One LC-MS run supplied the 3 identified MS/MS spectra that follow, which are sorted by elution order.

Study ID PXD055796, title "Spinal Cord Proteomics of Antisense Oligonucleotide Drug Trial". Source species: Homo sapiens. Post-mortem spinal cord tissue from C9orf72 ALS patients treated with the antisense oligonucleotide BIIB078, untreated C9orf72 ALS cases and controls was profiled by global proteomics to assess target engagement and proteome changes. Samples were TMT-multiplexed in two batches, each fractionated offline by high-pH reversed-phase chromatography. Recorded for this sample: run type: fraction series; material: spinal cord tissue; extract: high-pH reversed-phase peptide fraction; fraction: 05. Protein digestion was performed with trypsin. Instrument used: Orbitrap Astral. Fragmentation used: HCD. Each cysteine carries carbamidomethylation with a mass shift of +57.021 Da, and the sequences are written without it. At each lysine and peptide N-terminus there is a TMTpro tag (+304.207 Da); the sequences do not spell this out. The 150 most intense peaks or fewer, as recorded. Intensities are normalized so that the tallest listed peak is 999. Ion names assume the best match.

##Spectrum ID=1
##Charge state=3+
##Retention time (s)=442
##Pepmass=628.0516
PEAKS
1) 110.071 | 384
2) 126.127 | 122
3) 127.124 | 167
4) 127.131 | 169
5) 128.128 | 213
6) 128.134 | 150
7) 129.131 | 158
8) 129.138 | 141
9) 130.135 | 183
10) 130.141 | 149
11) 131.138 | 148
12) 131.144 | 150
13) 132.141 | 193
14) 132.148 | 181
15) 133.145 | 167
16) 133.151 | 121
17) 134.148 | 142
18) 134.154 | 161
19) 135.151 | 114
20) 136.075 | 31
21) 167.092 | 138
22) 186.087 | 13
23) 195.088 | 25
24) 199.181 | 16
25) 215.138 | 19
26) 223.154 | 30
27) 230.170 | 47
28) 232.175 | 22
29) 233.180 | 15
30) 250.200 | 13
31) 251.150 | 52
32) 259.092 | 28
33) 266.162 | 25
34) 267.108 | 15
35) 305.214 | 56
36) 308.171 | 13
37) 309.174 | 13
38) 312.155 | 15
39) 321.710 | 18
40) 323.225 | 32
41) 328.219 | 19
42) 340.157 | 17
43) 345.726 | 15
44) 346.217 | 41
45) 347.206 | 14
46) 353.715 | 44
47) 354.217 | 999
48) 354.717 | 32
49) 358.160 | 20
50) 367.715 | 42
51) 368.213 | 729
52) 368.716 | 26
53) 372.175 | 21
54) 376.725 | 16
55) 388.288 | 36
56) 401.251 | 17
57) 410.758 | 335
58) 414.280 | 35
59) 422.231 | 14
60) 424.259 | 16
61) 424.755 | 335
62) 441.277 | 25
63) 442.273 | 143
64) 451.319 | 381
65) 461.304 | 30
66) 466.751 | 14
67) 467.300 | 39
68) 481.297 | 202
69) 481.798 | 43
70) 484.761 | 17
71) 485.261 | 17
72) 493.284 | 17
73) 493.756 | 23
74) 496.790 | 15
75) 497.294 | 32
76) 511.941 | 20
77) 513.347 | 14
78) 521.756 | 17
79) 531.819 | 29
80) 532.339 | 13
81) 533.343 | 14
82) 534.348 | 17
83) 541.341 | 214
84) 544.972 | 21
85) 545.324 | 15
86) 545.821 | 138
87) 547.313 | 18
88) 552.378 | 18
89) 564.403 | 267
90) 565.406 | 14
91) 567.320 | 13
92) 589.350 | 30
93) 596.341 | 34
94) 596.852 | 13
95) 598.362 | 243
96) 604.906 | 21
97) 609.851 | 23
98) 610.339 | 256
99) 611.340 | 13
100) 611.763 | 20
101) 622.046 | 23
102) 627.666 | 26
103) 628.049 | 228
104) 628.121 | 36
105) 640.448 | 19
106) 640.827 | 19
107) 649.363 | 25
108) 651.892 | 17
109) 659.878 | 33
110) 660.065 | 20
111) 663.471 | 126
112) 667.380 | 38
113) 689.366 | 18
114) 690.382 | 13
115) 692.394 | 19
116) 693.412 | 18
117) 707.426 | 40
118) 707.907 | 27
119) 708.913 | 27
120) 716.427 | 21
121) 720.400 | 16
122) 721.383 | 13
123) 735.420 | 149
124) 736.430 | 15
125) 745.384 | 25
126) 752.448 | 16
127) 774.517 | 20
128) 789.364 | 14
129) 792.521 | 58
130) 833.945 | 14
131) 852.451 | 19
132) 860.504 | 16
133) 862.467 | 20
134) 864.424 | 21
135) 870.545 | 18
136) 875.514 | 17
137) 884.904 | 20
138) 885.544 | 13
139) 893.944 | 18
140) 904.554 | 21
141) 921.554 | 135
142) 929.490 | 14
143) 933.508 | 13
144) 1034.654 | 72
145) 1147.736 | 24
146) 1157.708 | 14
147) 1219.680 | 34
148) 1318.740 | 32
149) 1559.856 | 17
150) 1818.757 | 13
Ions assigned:
imm H: 110.071
reporter ion: 126.127
reporter ion: 127.124
reporter ion: 127.131
reporter ion: 128.128
reporter ion: 128.134
reporter ion: 129.131
reporter ion: 129.138
reporter ion: 130.135
reporter ion: 130.141
reporter ion: 131.138
reporter ion: 131.144
reporter ion: 132.141
reporter ion: 132.148
reporter ion: 133.145
reporter ion: 133.151
reporter ion: 134.148
reporter ion: 134.154
reporter ion: 135.151
internal GH-CO: 167.092
internal GH: 195.088
internal HL-CO: 223.154
internal HL: 251.150
internal EE: 259.092
tag ion: 305.214
internal GHL: 308.171
internal EEV: 358.160
b4 2+: 368.213
b4 2+ iso1: 368.716
internal LEE: 372.175
a1: 414.280
b5 2+: 424.755
b1: 442.273
y1: 451.319
b6 2+: 481.297
b6 2+ iso1: 481.798
internal LLEE: 485.261
a2: 513.347
b2: 541.341
b7 2+: 545.821
y2: 564.403
y2 iso1: 565.406
b3: 598.362
b8 2+: 610.339
precursor-H2O 3+: 622.046
precursor 3+: 628.049
b9 2+: 659.878
y3: 663.471
a4: 707.426
b4: 735.420
y4: 792.521
y5: 921.554
y6: 1034.654
y7: 1147.736
b8: 1219.680
b9: 1318.740
Best hit: HVGHLLEEVLK
Assignment confidence: 99%
Alternative assignments: n/a

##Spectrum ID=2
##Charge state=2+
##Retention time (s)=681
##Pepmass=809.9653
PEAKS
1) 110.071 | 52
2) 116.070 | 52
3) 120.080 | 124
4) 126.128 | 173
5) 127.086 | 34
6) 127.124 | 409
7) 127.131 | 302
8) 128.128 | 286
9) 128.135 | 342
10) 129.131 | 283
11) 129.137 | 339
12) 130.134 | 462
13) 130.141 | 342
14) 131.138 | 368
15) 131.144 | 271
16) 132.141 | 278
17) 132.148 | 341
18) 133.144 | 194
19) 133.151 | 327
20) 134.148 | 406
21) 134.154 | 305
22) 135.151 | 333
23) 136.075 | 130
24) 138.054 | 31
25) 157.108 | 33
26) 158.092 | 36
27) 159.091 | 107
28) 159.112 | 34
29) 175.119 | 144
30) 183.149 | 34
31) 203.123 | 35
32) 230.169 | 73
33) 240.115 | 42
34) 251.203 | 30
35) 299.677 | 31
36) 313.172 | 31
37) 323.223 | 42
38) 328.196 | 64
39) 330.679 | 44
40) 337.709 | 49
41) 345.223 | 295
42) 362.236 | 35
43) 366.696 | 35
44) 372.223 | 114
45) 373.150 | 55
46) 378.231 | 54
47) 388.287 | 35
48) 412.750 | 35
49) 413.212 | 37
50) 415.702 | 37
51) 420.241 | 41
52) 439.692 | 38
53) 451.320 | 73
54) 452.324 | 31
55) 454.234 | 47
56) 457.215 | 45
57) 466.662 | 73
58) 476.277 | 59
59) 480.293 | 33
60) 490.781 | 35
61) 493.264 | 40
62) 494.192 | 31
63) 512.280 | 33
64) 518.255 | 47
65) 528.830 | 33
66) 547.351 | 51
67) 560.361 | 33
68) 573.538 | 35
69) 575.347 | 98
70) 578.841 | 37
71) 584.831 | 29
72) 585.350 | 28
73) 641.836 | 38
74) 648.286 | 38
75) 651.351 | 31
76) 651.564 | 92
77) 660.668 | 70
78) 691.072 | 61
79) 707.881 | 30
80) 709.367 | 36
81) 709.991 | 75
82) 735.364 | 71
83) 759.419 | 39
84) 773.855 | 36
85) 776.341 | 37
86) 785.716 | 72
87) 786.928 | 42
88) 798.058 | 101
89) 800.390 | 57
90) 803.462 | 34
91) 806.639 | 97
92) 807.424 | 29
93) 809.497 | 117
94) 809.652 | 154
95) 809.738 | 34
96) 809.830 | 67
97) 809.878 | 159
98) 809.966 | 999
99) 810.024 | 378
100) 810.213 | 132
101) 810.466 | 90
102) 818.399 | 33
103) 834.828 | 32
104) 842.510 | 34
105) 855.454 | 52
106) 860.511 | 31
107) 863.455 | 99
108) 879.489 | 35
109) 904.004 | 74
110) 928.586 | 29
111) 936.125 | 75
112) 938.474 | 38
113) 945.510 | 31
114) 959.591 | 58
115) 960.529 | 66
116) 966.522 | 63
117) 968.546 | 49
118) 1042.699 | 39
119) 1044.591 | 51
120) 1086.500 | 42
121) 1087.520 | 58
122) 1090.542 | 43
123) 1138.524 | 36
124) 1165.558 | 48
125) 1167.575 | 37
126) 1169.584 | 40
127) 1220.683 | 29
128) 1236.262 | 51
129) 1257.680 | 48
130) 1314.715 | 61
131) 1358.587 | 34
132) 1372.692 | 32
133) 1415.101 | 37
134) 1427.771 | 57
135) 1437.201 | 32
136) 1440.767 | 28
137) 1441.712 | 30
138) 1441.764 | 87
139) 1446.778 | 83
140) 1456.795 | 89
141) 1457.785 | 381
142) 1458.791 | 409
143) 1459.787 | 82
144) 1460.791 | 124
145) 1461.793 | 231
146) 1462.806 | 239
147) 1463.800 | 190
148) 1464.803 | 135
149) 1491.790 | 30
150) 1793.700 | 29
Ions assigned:
reporter ion: 126.128
reporter ion: 127.124
reporter ion: 127.131
reporter ion: 128.128
reporter ion: 128.135
reporter ion: 129.131
reporter ion: 129.137
reporter ion: 130.134
reporter ion: 130.141
reporter ion: 131.138
reporter ion: 131.144
reporter ion: 132.141
reporter ion: 132.148
reporter ion: 133.144
reporter ion: 133.151
reporter ion: 134.148
reporter ion: 134.154
reporter ion: 135.151
y1-H2O: 157.108
y1-NH3: 158.092
imm W: 159.091
y1: 175.119
y3-NH3: 328.196
y3: 345.223
b1: 362.236
b3: 476.277
a4: 547.351
b4: 575.347
y6: 759.419
precursor 2+: 809.966
precursor 2+ iso1: 810.466
b7-H2O: 842.510
b7: 860.511
y8: 945.510
b8: 959.591
y9: 1044.591
y12: 1257.680
Best hit: GGGVVSVVWEGLR
Assignment confidence: 99%
Alternative assignments: n/a

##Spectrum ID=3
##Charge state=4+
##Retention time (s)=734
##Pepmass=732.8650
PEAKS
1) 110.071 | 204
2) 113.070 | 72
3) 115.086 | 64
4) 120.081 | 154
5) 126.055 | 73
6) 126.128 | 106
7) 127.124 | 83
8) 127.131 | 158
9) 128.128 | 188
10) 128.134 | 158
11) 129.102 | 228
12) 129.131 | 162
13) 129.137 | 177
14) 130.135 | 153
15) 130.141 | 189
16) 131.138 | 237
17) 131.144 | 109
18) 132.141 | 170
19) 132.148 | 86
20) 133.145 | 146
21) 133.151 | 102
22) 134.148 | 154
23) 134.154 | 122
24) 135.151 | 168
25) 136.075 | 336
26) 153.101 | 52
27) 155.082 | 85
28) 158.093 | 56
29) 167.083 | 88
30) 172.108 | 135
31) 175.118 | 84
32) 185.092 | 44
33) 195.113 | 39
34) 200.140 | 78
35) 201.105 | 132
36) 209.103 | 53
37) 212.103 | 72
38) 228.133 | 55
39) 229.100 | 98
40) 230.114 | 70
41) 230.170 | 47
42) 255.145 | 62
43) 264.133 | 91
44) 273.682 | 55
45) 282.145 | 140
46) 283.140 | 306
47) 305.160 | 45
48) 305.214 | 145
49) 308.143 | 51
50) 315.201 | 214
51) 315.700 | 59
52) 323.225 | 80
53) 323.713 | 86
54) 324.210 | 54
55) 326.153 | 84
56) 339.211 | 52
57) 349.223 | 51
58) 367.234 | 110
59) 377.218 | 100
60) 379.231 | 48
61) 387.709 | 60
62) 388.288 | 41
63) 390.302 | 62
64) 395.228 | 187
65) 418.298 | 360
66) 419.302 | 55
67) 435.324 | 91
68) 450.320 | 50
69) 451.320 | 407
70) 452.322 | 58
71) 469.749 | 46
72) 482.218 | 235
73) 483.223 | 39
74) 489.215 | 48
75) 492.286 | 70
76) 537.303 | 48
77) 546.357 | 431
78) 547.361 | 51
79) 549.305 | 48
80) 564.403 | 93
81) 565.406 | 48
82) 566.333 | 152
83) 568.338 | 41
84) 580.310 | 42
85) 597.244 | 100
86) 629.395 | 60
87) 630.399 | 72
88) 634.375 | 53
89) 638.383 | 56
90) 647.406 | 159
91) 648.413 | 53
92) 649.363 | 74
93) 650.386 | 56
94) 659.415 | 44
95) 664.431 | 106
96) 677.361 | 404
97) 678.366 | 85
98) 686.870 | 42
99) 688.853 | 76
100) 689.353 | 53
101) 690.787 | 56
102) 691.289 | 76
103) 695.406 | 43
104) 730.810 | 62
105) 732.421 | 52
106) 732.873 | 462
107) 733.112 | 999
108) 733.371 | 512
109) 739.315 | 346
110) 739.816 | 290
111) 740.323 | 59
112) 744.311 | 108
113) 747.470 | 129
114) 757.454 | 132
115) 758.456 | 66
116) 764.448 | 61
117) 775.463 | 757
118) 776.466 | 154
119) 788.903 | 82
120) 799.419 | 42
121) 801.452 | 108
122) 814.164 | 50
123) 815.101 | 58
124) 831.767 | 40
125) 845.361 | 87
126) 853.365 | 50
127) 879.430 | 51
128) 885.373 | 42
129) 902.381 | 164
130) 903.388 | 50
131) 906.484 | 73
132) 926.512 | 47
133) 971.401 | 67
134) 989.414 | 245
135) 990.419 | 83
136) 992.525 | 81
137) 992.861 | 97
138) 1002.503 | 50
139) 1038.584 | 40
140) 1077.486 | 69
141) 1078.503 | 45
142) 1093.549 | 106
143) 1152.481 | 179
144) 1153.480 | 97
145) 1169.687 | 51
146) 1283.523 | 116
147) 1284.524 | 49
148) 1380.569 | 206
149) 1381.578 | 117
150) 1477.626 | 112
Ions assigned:
imm F: 120.081
reporter ion: 126.128
reporter ion: 127.124
reporter ion: 127.131
reporter ion: 128.128
reporter ion: 128.134
reporter ion: 129.131
reporter ion: 129.137
reporter ion: 130.135
reporter ion: 130.141
reporter ion: 131.138
reporter ion: 131.144
reporter ion: 132.141
reporter ion: 132.148
reporter ion: 133.145
reporter ion: 133.151
reporter ion: 134.148
reporter ion: 134.154
reporter ion: 135.151
imm Y: 136.075
internal PG: 155.082
y1-NH3: 158.093
internal PS-H2O: 167.083
y1: 175.118
internal PS: 185.092
internal PP: 195.113
internal PM-CO: 201.105
internal QT-H2O: 212.103
internal PM: 229.100
internal QT: 230.114
internal PPS-H2O: 264.133
internal PPS: 282.145
internal PGQ: 283.140
y2-NH3: 305.160
tag ion: 305.214
internal PPM: 326.153
a1: 390.302
internal PPSL: 395.228
b1: 418.298
b1 iso1: 419.302
y3: 482.218
y3 iso1: 483.223
internal PPMY: 489.215
b2: 546.357
b2 iso1: 547.361
internal PPSLPG: 549.305
internal PSLPGQ: 580.310
y4: 597.244
b3-H2O: 629.395
b3: 647.406
b3 iso1: 648.413
y11 2+: 690.787
y11 2+ iso1: 691.289
y12 2+: 739.315
y12 2+ iso1: 739.816
y12 2+ iso2: 740.323
y5: 744.311
a4: 747.470
b4-H2O: 757.454
b4-H2O iso1: 758.456
b4: 775.463
b4 iso1: 776.466
y6: 845.361
y7: 902.381
y7 iso1: 903.388
y8-H2O: 971.401
y8: 989.414
y8 iso1: 990.419
b7-H2O: 1038.584
y19 2+: 1077.486
y9: 1152.481
y9 iso1: 1153.480
b8: 1169.687
y10: 1283.523
y10 iso1: 1284.524
y11: 1380.569
y11 iso1: 1381.578
y12: 1477.626
Best hit: LQTQPPSLPGQPPMYSGTFDCFR
Assignment confidence: 99%
Alternative assignments: n/a